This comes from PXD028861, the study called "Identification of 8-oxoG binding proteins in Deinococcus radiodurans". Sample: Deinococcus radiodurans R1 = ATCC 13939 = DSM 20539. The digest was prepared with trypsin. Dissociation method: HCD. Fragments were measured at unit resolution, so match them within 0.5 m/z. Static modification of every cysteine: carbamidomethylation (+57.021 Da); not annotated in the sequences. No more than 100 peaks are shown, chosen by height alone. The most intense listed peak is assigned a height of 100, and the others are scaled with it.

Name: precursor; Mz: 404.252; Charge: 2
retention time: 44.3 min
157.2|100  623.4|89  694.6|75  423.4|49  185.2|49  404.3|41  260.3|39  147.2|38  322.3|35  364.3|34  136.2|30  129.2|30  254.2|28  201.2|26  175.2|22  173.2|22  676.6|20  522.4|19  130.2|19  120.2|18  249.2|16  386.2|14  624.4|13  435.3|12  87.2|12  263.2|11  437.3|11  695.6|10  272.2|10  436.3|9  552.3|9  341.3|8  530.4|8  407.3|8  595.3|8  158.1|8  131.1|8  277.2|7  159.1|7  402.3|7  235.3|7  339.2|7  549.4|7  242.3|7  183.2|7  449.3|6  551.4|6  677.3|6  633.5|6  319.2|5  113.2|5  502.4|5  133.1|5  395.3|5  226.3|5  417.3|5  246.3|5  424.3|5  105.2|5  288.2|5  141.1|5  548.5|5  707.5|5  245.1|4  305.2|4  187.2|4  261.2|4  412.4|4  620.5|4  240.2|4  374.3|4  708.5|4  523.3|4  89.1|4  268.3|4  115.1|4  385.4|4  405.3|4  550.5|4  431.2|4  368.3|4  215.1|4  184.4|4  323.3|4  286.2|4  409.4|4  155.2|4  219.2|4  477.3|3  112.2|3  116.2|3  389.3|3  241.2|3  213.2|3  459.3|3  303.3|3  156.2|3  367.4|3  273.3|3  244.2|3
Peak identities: 147.2 y1 +K, 260.3 y2 +L, 423.4 y3 +Y, 522.4 y4 +V, 623.4 y5 +T, 694.6 y6 +A, 185.2 b2 +LA, 286.2 b3 +T, 129.2 y1-H2O, 242.3 y2-H2O, 268.3 b3-H2O, 367.4 b4-H2O, 530.4 b5-H2O, 157.2 a2, 136.2 immonium Y, 424.3 y3 M+1, 523.3 y4 M+1, 624.4 y5 M+1, 695.6 y6 M+1
Potential peptides: {"LATVYLK": "firm, 99%"}
Theoretical neutral mass: 806.4902 Da
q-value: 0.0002
Source protein: Phosphate acyltransferase (plsX, Q46578)
Location: 174-180
Organism: Deinococcus radiodurans
Precursor neutral mass: 806.489 Da
Residues the ladder does not order: none